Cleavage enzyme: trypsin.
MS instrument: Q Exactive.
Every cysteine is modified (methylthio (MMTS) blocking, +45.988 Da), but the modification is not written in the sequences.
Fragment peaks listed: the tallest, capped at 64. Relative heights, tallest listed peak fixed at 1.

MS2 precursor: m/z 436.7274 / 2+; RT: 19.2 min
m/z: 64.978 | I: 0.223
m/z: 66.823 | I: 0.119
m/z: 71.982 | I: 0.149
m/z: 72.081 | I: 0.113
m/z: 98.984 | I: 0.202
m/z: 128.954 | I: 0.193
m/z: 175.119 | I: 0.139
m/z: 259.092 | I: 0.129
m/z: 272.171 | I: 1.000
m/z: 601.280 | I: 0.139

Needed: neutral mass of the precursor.
871.440 Da. Working: subtract the proton mass 1.00728 from the m/z, then multiply by 2.

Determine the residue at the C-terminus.
Arginine, i.e. R.

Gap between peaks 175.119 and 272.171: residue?
The peaks are 97.052 apart, matching proline (P) with residue mass 97.053.

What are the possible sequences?
  EEVKDPR, probability 95%

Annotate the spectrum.
175.119 [y1], 272.171 [y2], 259.092 [b2], 601.280 [b5], 72.081 [imm. V]